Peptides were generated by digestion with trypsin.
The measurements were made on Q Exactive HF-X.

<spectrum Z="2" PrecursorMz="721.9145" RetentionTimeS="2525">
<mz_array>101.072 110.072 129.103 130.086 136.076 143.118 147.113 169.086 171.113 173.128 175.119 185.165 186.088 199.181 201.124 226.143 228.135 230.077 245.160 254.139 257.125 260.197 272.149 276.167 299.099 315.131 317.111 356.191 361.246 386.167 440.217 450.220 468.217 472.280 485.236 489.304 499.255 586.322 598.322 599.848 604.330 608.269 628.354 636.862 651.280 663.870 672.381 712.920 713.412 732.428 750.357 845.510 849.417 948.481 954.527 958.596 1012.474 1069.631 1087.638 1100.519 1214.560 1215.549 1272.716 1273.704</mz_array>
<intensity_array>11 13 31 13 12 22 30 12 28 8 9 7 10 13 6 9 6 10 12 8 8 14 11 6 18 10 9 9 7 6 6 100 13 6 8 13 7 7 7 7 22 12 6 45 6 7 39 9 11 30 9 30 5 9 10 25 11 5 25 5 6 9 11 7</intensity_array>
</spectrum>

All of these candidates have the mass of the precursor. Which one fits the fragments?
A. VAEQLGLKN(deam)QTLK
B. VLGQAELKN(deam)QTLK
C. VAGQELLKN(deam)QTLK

The answer is VAGQELLKN(deam)QTLK, option C.

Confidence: 0.99
Peak labels:
y1+ +K	147.113
y2+ +L	260.197
y3+ +T	361.246
y4+ +Q	489.304
y5+ +N(deam)	604.330
y6+ +K	732.428
y7+ +L	845.510
y8+ +L	958.596
y9+ +E	1087.638
y11+ +GQ	1272.716
y11++	636.862
y12++ +A	672.381
b2+ +VA	171.113
b3+ +G	228.135
b4+ +Q	356.191
b5+ +E	485.236
b6+ +L	598.322
b9+ +LKN(deam)	954.527
y1-H2O+	129.103
y1-NH3+	130.086
y4-NH3+	472.280
y5-H2O+	586.322
y9-H2O+	1069.631
y11-NH3++	628.354
y12-NH3++	663.870
a2+	143.118
int(GQ)	186.088
int(AGQ)	257.125
int(GQE)	315.131
int(AGQE)	386.167
imm. Q	101.072